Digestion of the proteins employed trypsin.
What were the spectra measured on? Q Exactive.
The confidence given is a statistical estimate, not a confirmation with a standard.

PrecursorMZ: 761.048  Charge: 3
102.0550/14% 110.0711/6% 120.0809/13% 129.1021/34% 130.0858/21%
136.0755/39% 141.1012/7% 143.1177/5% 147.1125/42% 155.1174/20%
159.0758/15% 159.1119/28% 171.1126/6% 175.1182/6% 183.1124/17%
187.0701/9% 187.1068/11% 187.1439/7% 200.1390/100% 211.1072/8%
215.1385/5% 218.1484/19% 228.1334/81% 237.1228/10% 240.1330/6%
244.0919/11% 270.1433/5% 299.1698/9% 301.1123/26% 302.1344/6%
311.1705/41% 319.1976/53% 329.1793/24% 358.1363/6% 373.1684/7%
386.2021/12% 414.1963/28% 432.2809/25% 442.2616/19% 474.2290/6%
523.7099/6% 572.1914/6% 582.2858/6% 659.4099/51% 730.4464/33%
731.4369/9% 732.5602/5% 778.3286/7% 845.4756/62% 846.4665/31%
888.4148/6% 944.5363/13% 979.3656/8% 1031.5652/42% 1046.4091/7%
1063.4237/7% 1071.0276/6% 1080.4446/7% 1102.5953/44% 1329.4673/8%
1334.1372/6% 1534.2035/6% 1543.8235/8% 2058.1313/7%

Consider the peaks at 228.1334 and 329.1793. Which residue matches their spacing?
The spacing of 101.0459 matches threonine (T), whose residue mass is 101.0477.

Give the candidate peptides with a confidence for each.
NLTYSSNNEGVASVDAGGLITAK - near certain

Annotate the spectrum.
{"a2": 200.1390, "b2": 228.1334, "y9": 845.4756, "y3": 319.1976, "y7": 659.4099, "y12": 1102.5953, "y11": 1031.5652, "y1": 147.1125, "b3-H2O": 311.1705, "Imm-Y": 136.0755, "y1-H2O": 129.1021, "y8": 730.4464, "internal-SV-CO": 159.1119, "internal-NEG": 301.1123, "y4": 432.2809, "b3": 329.1793, "y1-NH3": 130.0858, "y2": 218.1484, "internal-AS": 159.0758, "Imm-E": 102.0550, "y10": 944.5363, "internal-SV": 187.1068, "internal-NE": 244.0919, "internal-EG": 187.0701, "internal-AGGL": 299.1698, "b2-NH3": 211.1072, "b10-NH3": 1063.4237, "internal-ASVD": 373.1684, "b10": 1080.4446, "internal-LT-CO": 187.1439, "internal-NNE": 358.1363, "internal-VA": 171.1126, "b4-H2O": 474.2290, "internal-SVD": 302.1344, "internal-LT": 215.1385, "internal-VA-CO": 143.1177}

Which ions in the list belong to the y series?
y1, y2, y3, y4, y7, y8, y9, y10, y11 and y12.